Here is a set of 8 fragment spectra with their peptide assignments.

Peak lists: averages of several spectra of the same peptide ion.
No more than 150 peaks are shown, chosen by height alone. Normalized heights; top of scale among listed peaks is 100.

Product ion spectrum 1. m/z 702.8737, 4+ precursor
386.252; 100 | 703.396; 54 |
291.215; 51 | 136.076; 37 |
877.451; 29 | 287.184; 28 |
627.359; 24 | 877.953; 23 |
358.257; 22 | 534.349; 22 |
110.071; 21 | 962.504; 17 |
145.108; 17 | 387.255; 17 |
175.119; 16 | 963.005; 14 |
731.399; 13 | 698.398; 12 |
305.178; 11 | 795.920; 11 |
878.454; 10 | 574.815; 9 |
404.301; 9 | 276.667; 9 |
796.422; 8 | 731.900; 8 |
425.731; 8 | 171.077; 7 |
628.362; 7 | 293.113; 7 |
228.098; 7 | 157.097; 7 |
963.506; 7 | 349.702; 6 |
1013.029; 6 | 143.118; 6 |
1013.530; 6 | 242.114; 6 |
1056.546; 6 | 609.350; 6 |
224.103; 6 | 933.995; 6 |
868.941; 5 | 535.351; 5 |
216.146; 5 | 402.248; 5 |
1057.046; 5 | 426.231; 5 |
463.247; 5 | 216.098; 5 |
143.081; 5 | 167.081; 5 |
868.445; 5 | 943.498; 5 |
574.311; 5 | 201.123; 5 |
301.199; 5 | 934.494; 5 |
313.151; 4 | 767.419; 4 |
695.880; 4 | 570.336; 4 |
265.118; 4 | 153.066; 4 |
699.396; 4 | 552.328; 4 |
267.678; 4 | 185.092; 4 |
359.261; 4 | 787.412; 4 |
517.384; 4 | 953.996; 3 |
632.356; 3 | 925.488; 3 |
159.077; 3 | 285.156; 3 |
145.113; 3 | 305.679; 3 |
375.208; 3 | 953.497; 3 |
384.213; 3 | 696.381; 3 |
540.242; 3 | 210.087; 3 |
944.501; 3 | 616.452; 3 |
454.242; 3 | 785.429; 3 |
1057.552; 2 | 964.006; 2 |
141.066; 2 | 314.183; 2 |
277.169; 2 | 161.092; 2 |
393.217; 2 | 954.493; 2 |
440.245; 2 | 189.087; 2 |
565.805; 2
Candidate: [iTRAQ4plex]-AAVPSGASTGIYEALELRDNDK[iTRAQ4plex]SR, probability 0.99
Molecular formula: C114[13C]6H198N34[15N]2O41; Calculated mass: 2807.4657 Da
Peak annotations:
136.076  imm Y
141.066  internal AS-H2O
145.108  whole tag
157.097  internal PS-CO
159.077  internal AS
161.092  internal ST-CO
167.081  internal PS-H2O
171.077  internal ST-H2O
175.119  y1
185.092  internal PS
189.087  internal ST
216.098  internal SGA
216.146  b1
224.103  internal PSG-H2O
242.114  internal PSG
265.118  internal YE-CO
267.678  y3^2+
287.184  b2
293.113  internal YE
313.151  internal PSGA
358.257  a3
359.261  a3 isotope
386.252  b3
387.255  b3 isotope
534.349  y3
535.351  y3 isotope
552.328  b5-H2O
565.805  y8-NH3^2+
570.336  b5
609.350  b6-H2O
627.359  b6
628.362  b6 isotope
698.398  b7
699.396  b7 isotope
767.419  b8-H2O
785.429  b8
925.488  b10-H2O
943.498  b10
944.501  b10 isotope
953.497  y15-NH3^2+
953.996  y15-NH3^2+ isotope
954.493  y15-NH3^2+ 2nd isotope

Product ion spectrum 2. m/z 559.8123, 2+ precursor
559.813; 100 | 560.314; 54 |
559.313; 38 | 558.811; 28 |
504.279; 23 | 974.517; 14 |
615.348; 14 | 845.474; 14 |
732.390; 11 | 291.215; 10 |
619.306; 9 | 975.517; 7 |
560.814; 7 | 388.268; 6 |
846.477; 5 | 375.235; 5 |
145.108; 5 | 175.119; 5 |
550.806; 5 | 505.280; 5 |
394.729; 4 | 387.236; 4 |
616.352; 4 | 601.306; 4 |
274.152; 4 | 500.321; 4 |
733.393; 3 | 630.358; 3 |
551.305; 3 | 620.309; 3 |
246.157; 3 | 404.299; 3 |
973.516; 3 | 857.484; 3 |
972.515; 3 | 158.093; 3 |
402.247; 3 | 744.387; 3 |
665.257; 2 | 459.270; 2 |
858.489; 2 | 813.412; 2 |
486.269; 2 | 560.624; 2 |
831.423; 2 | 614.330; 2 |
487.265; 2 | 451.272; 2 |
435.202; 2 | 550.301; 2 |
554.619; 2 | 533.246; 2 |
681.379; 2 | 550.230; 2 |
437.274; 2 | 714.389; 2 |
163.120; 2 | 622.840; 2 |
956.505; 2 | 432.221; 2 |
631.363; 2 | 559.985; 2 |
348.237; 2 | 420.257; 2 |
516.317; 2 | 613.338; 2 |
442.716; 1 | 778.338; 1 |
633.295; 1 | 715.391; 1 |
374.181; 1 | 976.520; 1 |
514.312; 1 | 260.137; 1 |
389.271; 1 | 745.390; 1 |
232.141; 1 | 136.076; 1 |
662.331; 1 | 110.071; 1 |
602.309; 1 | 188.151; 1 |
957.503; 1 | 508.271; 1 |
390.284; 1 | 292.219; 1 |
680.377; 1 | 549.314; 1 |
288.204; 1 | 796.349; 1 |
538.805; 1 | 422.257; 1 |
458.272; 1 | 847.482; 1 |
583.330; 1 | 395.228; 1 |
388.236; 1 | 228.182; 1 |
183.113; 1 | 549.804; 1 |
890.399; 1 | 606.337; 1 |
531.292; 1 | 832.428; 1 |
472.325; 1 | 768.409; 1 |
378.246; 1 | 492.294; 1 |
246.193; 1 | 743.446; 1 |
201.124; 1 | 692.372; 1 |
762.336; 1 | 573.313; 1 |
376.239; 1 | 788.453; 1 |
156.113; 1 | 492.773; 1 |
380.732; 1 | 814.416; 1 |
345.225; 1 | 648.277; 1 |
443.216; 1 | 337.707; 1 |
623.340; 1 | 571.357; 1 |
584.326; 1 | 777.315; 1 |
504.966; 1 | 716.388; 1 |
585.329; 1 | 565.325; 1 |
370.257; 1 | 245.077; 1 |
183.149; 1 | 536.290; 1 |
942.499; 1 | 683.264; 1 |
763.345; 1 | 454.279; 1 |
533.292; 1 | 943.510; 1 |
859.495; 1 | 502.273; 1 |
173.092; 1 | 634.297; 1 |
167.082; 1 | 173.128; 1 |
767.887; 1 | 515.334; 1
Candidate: [iTRAQ4plex]-EILDESLR, probability 0.99
Molecular formula: C45[13C]3H83N12[15N]O17; Calculated mass: 1117.6101 Da
Peak annotations:
145.108  whole tag
158.093  y1-NH3
173.128  internal SL-CO
175.119  y1
183.113  internal SL-H2O
201.124  internal SL
245.077  internal DE
246.157  a1
274.152  b1
288.204  y2
375.235  y3
376.239  y3 isotope
387.236  b2
388.236  b2 isotope
472.325  a3
486.269  y4-H2O
500.321  b3
504.279  y4
505.280  y4 isotope
550.806  p-H2O^2+
551.305  p-H2O^2+ isotope
559.813  p^2+
560.314  p^2+ isotope
560.814  p^2+ 2nd isotope
615.348  b4
616.352  b4 isotope
619.306  y5
620.309  y5 isotope
716.388  a5
732.390  y6
733.393  y6 isotope
744.387  b5
745.390  b5 isotope
813.412  b6-H2O
814.416  b6-H2O isotope
831.423  b6
832.428  b6 isotope
845.474  y7
846.477  y7 isotope
847.482  y7 2nd isotope

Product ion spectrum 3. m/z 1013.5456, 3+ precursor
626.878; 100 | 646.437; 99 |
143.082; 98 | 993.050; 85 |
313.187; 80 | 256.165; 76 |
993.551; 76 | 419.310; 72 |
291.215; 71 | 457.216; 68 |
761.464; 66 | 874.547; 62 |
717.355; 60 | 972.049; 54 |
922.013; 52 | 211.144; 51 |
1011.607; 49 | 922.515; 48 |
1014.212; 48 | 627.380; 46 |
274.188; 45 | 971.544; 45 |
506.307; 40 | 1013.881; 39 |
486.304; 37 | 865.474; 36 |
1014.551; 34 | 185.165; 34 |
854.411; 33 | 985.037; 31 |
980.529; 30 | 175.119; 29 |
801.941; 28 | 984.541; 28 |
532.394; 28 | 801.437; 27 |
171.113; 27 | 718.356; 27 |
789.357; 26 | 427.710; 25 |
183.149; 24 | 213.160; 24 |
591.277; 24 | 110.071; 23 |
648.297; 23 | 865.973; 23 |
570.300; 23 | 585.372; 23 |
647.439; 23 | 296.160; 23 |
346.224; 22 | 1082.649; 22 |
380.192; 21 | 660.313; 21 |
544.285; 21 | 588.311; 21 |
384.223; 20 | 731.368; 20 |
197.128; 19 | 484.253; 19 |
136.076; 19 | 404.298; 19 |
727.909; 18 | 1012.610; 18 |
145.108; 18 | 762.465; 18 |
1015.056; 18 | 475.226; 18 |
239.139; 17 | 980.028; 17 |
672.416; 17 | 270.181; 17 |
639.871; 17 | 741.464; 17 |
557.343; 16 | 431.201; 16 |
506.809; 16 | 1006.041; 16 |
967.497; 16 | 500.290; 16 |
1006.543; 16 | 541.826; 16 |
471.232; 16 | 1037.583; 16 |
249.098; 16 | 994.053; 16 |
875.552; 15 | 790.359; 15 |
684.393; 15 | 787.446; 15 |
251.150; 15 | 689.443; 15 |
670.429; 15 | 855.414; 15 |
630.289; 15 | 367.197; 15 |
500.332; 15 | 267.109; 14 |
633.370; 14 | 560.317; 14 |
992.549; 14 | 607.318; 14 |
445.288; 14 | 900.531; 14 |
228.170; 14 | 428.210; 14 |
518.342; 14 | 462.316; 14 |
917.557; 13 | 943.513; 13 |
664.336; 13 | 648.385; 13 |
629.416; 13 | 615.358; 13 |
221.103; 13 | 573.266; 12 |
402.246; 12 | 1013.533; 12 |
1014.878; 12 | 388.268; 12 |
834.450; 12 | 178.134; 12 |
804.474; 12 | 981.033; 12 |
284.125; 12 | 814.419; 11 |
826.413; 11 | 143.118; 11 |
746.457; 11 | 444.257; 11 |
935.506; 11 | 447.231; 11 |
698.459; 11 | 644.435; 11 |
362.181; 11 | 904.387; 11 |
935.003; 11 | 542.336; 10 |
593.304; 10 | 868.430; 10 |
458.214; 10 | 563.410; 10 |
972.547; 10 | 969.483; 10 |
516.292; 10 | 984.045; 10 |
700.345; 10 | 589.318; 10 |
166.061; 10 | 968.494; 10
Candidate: [iTRAQ4plex]-DNTIEHLLPLFLAQLK[iTRAQ4plex]DEC[Carbamidomethyl]PEVR, probability 0.99
Molecular formula: C130[13C]6H220N34[15N]2O40S; Calculated mass: 3037.6150 Da
Peak annotations:
110.071  imm H
145.108  whole tag
175.119  y1
274.188  y2
427.710  b6^2+
428.210  b6^2+ isotope
447.231  a3
457.216  b3-H2O
458.214  b3-H2O isotope
475.226  b3
484.253  b7^2+
560.317  a4
570.300  b4-H2O
588.311  b4
589.318  b4 isotope
660.313  y5
717.355  b5
718.356  b5 isotope
789.357  y6
790.359  y6 isotope
826.413  a6
854.411  b6
855.414  b6 isotope
904.387  y7
967.497  b7
968.494  b7 isotope
969.483  b7 2nd isotope
980.028  y15^2+
980.529  y15^2+ isotope
981.033  y15^2+ 2nd isotope
1013.533  p^3+
1013.881  p^3+ isotope
1014.212  p^3+ 2nd isotope
1014.551  p^3+ 3rd isotope

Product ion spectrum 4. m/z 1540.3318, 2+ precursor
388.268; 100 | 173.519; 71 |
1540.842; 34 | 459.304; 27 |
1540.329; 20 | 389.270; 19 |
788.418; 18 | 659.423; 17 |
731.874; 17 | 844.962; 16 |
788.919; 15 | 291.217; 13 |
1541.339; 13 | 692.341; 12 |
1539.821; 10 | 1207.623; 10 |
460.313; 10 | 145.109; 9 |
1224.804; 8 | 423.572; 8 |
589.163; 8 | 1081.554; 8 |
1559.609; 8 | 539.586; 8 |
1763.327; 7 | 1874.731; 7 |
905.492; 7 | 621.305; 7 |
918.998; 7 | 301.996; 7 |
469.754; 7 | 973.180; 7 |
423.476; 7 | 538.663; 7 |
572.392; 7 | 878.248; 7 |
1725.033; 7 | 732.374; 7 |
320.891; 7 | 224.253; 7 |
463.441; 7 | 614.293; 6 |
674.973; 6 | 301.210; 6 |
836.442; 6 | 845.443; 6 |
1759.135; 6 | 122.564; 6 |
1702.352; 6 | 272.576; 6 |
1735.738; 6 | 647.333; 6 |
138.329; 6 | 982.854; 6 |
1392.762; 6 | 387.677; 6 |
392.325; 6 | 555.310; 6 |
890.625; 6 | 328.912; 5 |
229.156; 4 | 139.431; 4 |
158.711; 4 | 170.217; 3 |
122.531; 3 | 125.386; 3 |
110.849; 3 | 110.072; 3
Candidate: [iTRAQ4plex]-AFEEAEK[iTRAQ4plex]NSPAIIFIDEIDSIAPK[iTRAQ4plex], probability 0.90
Molecular formula: C132[13C]9H223N30[15N]3O43; Calculated mass: 3078.6491 Da
Peak annotations:
145.109  whole tag
291.217  y1
388.268  y2
389.270  y2 isotope
459.304  y3
460.313  y3 isotope
572.392  y4
621.305  b4
659.423  y5
692.341  b5
788.418  b12^2+
788.919  b12^2+ isotope
836.442  b13-NH3^2+
844.962  b13^2+
1207.623  b8
1540.329  p^2+
1540.842  p^2+ isotope
1541.339  p^2+ 2nd isotope

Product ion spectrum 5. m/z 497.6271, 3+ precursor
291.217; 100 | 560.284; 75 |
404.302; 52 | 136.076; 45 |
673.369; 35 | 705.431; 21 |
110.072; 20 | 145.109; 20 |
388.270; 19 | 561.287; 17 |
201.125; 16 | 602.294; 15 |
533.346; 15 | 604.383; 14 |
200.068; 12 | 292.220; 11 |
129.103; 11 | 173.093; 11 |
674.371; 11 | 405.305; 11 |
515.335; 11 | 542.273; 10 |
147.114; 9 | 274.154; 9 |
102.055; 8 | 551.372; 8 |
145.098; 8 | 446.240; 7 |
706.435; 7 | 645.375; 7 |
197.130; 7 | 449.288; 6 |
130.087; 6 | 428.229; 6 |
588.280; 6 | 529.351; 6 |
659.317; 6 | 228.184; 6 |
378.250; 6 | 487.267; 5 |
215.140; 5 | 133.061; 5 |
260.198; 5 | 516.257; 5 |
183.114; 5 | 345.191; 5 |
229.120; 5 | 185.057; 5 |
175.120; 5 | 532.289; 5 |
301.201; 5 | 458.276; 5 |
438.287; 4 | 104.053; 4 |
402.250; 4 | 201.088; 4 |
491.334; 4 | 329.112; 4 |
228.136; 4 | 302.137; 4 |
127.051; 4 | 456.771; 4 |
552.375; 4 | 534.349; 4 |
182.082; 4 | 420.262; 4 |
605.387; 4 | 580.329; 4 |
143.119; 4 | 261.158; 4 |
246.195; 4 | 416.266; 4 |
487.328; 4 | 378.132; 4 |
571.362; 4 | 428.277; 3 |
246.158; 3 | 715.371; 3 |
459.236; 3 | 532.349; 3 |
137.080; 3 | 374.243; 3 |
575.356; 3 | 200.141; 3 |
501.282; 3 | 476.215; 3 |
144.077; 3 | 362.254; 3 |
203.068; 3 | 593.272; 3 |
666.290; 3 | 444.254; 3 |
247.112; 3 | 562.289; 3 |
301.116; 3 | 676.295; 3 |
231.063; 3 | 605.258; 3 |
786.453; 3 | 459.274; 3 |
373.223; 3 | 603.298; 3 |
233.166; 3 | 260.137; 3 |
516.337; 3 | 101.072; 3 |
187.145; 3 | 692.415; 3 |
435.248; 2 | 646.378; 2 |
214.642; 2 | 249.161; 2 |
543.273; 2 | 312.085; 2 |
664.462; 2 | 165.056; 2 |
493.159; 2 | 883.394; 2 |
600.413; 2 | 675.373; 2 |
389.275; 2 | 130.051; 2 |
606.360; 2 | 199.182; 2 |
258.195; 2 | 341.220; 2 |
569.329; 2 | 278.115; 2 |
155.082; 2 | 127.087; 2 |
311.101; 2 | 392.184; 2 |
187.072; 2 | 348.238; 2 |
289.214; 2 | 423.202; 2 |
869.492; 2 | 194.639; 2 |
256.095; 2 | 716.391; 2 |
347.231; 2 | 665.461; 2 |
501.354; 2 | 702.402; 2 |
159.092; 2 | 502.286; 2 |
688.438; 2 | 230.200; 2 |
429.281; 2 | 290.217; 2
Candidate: [iTRAQ4plex]-EATNILTAELK[iTRAQ4plex], probability 0.99
Molecular formula: C60[13C]6H115N15[15N]2O21; Calculated mass: 1489.8595 Da
Peak annotations:
102.055  imm E
145.098  internal AT-CO
145.109  whole tag
155.082  internal AT-H2O
173.093  internal AT
187.145  internal LT-CO
197.130  internal LT-H2O
200.141  internal NI-CO
201.088  internal AE
215.140  internal LT
228.136  internal NI
246.158  a1
274.154  b1
291.217  y1
292.220  y1 isotope
302.137  internal TAE
341.220  internal NIL
345.191  b2
404.302  y2
405.305  y2 isotope
428.229  b3-H2O
446.240  b3
515.335  y3-H2O
516.337  y3-H2O isotope
532.289  a4
533.346  y3
534.349  y3 isotope
542.273  b4-H2O
543.273  b4-H2O isotope
560.284  b4
561.287  b4 isotope
562.289  b4 2nd isotope
604.383  y4
605.387  y4 isotope
645.375  a5
646.378  a5 isotope
673.369  b5
674.371  b5 isotope
675.373  b5 2nd isotope
705.431  y5
706.435  y5 isotope
786.453  b6
869.492  b7-H2O

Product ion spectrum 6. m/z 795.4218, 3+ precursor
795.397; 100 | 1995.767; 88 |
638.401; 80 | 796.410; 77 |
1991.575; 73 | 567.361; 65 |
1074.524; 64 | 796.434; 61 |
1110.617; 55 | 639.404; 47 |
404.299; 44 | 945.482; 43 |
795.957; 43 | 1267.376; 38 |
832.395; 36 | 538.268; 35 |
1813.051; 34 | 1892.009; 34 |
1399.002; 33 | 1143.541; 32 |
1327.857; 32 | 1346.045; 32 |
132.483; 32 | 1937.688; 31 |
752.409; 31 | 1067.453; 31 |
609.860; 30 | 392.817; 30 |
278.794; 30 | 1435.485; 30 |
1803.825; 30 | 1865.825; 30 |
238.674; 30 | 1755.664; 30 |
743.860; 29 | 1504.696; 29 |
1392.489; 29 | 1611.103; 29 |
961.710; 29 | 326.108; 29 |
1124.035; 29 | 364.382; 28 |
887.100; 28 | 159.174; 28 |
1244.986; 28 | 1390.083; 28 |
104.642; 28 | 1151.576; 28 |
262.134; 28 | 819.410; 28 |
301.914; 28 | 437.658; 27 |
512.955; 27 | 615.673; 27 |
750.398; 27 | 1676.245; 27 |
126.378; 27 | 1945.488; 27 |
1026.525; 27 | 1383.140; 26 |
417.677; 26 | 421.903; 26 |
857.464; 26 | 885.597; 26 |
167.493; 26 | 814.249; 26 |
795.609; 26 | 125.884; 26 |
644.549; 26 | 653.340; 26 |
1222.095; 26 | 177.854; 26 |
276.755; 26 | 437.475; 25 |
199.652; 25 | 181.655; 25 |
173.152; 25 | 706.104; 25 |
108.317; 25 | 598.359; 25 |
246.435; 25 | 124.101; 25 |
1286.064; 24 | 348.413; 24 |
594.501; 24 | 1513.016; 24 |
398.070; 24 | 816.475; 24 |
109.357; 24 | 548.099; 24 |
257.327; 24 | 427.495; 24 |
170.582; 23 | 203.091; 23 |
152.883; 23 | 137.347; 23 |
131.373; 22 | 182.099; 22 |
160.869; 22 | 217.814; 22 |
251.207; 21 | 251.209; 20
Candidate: [iTRAQ4plex]-ADLEMQIESLTEELAYLK[iTRAQ4plex], probability 0.90
Molecular formula: C100[13C]6H174N22[15N]2O35S; Calculated mass: 2383.2436 Da
Peak annotations:
404.299  y2
567.361  y3
638.401  y4
639.404  y4 isotope
832.395  b6
945.482  b7
1074.524  b8
1110.617  y8
1143.541  b9-H2O

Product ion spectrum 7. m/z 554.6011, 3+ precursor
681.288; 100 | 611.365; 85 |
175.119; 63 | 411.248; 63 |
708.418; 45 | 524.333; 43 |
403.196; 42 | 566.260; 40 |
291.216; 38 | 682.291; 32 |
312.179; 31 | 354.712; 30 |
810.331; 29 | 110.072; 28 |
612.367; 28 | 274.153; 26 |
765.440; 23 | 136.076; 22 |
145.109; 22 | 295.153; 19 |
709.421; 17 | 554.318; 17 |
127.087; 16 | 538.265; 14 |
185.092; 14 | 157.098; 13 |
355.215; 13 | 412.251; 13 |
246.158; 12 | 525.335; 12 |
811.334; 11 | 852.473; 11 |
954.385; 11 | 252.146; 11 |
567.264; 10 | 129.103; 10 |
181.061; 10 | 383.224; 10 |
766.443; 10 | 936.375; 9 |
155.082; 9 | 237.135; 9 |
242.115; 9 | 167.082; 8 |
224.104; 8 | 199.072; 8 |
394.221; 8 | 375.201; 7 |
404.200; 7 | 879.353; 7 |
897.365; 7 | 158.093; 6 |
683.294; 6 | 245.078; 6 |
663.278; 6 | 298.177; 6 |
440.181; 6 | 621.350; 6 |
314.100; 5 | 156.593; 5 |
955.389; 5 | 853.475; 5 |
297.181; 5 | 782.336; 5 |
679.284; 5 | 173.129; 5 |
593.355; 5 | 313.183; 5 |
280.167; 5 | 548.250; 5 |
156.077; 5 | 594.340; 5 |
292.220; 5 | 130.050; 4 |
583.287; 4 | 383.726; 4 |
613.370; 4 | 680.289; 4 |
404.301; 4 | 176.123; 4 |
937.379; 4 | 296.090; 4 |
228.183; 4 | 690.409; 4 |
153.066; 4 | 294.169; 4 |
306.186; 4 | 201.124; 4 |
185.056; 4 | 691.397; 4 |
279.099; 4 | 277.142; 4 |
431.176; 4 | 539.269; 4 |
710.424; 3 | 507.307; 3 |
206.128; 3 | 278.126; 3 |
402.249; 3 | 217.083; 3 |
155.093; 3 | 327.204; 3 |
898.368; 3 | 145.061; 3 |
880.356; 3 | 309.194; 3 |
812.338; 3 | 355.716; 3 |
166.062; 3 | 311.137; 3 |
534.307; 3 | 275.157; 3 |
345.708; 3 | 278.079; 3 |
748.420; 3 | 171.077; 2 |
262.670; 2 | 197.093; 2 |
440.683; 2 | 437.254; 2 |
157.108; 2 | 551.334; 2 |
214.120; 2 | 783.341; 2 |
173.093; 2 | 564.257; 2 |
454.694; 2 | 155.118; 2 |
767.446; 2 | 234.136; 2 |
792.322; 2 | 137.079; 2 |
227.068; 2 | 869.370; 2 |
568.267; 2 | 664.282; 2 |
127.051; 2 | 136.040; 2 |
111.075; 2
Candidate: [iTRAQ4plex]-EEYDESGPSIVHR, probability 0.98
Molecular formula: C68[13C]3H108N19[15N]O26; Calculated mass: 1660.7815 Da
Peak annotations:
110.072  imm H
111.075  imm H isotope
127.051  internal SG-H2O
127.087  internal GP-CO
136.076  imm Y
137.079  imm Y isotope
145.061  internal SG
145.109  whole tag
155.082  internal GP
156.593  y2^2+
157.098  internal PS-CO
157.108  y1-H2O
158.093  y1-NH3
167.082  internal PS-H2O
173.129  internal SI-CO
175.119  y1
176.123  y1 isotope
185.092  internal PS
199.072  internal ES-H2O
201.124  internal SI
206.128  y3^2+
217.083  internal ES
224.104  internal SGP-H2O
227.068  internal DE-H2O
237.135  internal VH
242.115  internal SGP
245.078  internal DE
246.158  a1
262.670  y4^2+
274.153  b1
275.157  b1 isotope
279.099  internal YD
280.167  internal PSI-H2O
294.169  y2-H2O
295.153  y2-NH3
297.181  y5-H2O^2+
298.177  internal PSI
306.186  y5^2+
312.179  y2
313.183  y2 isotope
345.708  y6-H2O^2+
354.712  y6^2+
355.215  y6^2+ isotope
355.716  y6^2+ 2nd isotope
375.201  a2
383.224  y7^2+
383.726  y7^2+ isotope
394.221  y3-NH3
403.196  b2
404.200  b2 isotope
411.248  y3
412.251  y3 isotope
437.254  internal SIVH
507.307  y4-NH3
524.333  y4
525.335  y4 isotope
534.307  internal PSIVH
538.265  a3
539.269  a3 isotope
548.250  b3-H2O
566.260  b3
567.264  b3 isotope
568.267  b3 2nd isotope
593.355  y5-H2O
594.340  y5-NH3
611.365  y5
612.367  y5 isotope
613.370  y5 2nd isotope
663.278  b4-H2O
664.282  b4-H2O isotope
681.288  b4
682.291  b4 isotope
683.294  b4 2nd isotope
690.409  y6-H2O
691.397  y6-NH3
708.418  y6
709.421  y6 isotope
710.424  y6 2nd isotope
748.420  y7-NH3
765.440  y7
766.443  y7 isotope
767.446  y7 2nd isotope
782.336  a5
783.341  a5 isotope
792.322  b5-H2O
810.331  b5
811.334  b5 isotope
812.338  b5 2nd isotope
852.473  y8
853.475  y8 isotope
869.370  a6
879.353  b6-H2O
880.356  b6-H2O isotope
897.365  b6
898.368  b6 isotope
936.375  b7-H2O
937.379  b7-H2O isotope
954.385  b7
955.389  b7 isotope

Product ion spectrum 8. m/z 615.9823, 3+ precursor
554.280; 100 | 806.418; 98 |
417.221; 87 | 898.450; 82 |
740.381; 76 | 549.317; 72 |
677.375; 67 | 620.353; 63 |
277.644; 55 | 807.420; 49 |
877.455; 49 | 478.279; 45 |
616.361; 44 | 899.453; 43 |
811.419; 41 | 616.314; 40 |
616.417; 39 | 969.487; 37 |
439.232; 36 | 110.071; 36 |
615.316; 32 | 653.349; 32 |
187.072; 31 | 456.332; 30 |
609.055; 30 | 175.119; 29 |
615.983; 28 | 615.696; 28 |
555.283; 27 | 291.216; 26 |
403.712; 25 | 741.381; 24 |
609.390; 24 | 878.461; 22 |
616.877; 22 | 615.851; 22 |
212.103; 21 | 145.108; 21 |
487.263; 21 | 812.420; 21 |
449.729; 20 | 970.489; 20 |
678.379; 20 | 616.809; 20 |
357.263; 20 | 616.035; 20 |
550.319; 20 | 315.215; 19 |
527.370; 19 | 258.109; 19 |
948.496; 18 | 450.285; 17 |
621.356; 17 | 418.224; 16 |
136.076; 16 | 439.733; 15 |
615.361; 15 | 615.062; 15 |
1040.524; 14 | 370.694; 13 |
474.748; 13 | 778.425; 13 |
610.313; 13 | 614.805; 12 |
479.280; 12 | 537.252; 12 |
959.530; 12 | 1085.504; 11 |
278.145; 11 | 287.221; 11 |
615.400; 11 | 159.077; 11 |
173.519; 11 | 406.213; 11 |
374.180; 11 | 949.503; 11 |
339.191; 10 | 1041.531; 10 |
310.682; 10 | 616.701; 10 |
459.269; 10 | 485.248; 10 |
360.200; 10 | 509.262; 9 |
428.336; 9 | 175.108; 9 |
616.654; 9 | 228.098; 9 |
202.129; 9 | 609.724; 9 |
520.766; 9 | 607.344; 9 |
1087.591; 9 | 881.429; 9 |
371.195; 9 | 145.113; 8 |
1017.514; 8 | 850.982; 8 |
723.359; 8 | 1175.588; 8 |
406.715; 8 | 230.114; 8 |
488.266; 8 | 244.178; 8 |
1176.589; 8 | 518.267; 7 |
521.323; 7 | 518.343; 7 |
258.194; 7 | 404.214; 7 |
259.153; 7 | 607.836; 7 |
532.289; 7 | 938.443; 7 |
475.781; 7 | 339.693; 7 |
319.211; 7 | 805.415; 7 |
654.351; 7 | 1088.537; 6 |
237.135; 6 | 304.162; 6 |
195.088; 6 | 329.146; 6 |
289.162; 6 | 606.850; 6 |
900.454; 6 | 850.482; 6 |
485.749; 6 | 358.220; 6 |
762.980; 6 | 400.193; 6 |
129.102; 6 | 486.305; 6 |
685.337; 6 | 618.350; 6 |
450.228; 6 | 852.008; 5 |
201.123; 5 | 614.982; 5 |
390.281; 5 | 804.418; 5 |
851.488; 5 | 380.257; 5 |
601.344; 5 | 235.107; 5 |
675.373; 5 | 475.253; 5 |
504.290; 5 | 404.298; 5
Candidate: [iTRAQ4plex]-GLYAAGEAASASVHGANR, probability 0.99
Molecular formula: C75[13C]3H124N25[15N]O26; Calculated mass: 1844.9251 Da
Peak annotations:
110.071  imm H
136.076  imm Y
145.108  whole tag
159.077  internal AS
175.119  y1
187.072  internal GE
195.088  internal HG
202.129  b1
212.103  internal AAS-H2O
230.114  internal AAS
235.107  internal YA
237.135  internal VH
258.109  internal AGE
277.644  y5^2+
278.145  y5^2+ isotope
287.221  a2
289.162  y2
315.215  b2
329.146  internal AAGE
360.200  y3
370.694  y7^2+
371.195  y7^2+ isotope
400.193  y4-NH3
406.213  y8^2+
406.715  y8^2+ isotope
417.221  y4
418.224  y4 isotope
449.729  y9^2+
450.228  y9^2+ isotope
450.285  a3
478.279  b3
479.280  b3 isotope
485.248  y10^2+
485.749  y10^2+ isotope
520.766  y11^2+
521.323  a4
537.252  y5-NH3
549.317  b4
550.319  b4 isotope
554.280  y5
555.283  y5 isotope
610.313  p-NH3^3+
615.983  p^3+
616.314  p^3+ isotope
616.654  p^3+ 2nd isotope
620.353  b5
621.356  b5 isotope
653.349  y6
654.351  y6 isotope
677.375  b6
678.379  b6 isotope
723.359  y7-NH3
740.381  y7
741.381  y7 isotope
778.425  a7
806.418  b7
807.420  b7 isotope
811.419  y8
812.420  y8 isotope
877.455  b8
878.461  b8 isotope
881.429  y9-NH3
898.450  y9
899.453  y9 isotope
900.454  y9 2nd isotope
948.496  b9
949.503  b9 isotope
969.487  y10
970.489  y10 isotope
1017.514  b10-H2O
1040.524  y11
1041.531  y11 isotope
1175.588  b12-H2O
1176.589  b12-H2O isotope

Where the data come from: Sampled organism(s): Plasmodium falciparum. MS2 fragmentation method: HCD.